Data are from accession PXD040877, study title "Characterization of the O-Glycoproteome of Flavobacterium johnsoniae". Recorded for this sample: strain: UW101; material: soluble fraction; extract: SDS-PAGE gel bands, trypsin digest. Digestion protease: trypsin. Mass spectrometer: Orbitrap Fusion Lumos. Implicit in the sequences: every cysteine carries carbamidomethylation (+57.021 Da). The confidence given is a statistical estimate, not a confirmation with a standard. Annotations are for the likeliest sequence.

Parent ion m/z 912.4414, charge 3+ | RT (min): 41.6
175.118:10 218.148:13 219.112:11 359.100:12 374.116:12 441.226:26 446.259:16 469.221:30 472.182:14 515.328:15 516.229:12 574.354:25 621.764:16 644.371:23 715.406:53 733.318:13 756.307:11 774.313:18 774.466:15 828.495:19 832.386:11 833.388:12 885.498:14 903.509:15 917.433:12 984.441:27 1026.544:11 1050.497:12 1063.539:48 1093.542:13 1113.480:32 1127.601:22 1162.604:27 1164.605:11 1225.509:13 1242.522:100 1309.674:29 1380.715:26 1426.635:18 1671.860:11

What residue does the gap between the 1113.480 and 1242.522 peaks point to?
Between the peaks lies a gap of 129.042, matching glutamate (E), for which the residue mass is 129.043.

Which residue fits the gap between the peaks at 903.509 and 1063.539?
Peak-to-peak difference 160.030; matches cysteine (C) with carbamidomethylation, residue mass 160.031.

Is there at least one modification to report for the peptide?
No, nothing to report.

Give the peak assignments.
y2 218.148, y4 446.259, y5 574.354, y7 774.466, y8 903.509, y9 1063.539, y10 1162.604, y11 1309.674, y12 1380.715, b4 469.221, b9 984.441, b10 1113.480, b11 1242.522, b11++ 621.764, b13 1426.635, y8-H2O 885.498, a4 441.226, int. AF 219.112, int. DEE 374.116, int. PTTTD 516.229

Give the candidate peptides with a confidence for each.
MSIHPTTTDEEIAFVCESIKDLAK
Certainty: 0.99
Probably mixed in: YGEWLGCHM(+15.99)IGAGVTDM(+15.99)IAEAVVAR (3+, m/z 913.43): y1 175.118, y5 515.328, y6 644.371, y7 715.406, y8 828.495